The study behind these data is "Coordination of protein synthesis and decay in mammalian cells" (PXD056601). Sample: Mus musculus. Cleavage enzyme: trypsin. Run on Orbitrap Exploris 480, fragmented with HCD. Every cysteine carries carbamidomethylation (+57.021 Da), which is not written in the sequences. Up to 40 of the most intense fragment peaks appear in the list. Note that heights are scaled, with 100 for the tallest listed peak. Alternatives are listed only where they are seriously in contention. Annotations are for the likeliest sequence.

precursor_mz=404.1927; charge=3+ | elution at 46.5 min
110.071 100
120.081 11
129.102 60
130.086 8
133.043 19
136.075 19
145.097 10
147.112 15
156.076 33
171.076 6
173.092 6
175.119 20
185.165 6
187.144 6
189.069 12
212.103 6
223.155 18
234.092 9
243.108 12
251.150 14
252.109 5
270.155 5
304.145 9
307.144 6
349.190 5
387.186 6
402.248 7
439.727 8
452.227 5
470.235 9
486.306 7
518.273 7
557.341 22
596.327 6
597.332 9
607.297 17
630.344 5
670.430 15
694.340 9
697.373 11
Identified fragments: 110.071 = imm H, 133.043 = a1+, 156.076 = y1+, 234.092 = a2+, 243.108 = y2+, 439.727 = y8++, 452.227 = y4-H2O+, 470.235 = y4+, 607.297 = y5+
Ranking:
1. CTAGTLHNLSH: 99%
Mods: only the fixed ones; Calculated monoisotopic mass: 1209.5561 Da; Mass error: +0.2 ppm; Share of listed intensity explained: 38%; Cleavages seen: 5 of 10; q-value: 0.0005; Precursor neutral mass: 1209.556 Da; Stretches of unproven order: C1-A3, G4-L6, N8-L9